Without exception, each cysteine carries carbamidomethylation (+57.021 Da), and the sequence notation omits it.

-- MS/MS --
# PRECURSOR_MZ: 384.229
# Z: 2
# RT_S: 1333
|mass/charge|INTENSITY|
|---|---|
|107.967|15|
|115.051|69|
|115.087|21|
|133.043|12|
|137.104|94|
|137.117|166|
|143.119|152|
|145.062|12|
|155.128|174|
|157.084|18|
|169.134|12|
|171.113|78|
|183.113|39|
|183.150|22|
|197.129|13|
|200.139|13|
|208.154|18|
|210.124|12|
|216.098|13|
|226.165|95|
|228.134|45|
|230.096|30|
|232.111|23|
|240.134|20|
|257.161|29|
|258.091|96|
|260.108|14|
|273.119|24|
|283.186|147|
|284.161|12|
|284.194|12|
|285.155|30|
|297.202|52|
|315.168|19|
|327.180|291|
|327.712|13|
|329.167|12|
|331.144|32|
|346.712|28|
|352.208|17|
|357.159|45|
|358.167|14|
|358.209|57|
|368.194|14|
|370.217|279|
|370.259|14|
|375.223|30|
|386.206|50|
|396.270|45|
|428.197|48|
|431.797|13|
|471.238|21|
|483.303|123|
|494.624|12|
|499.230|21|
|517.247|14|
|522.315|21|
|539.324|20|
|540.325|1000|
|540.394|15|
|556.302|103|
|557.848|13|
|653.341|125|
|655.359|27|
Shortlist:
#1 GGLGLSGAK(+8.01) 99%
Modifications: a heavy SILAC label on K9 | Elemental formula: C26[13C]6H58N8[15N]2O11 | Bond coverage: 7 of 8 | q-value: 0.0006 | Organism: Homo sapiens | Residues whose order the peaks leave open: none
Matched peaks: y1 +K(+8.01) = 155.128; y2 +A = 226.165; y3 +G = 283.186; y4 +S = 370.217; y5 +L = 483.303; y6 +G = 540.325; b2 +GG = 115.051; b3 +L = 228.134; b4 +G = 285.155; y1-H2O = 137.117; y2-H2O = 208.154; y4-H2O = 352.208; y6-H2O = 522.315; y8-H2O(2+) = 346.712; b3-H2O = 210.124; a3 = 200.139; a4 = 257.161; prec-H2O(2+) = 375.223; int GL-CO = 143.119; int SG = 145.062; int GL = 171.113; int SGA = 216.098; int GLSG = 315.168

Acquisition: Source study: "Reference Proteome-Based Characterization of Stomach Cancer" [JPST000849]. Species of origin: Homo sapiens. Sample conditions: strain: SNU-5; material: cells; health: stomach cancer; fraction: fraction 7. The proteins had been digested by trypsin. Spectra were recorded on Q Exactive using HCD fragmentation.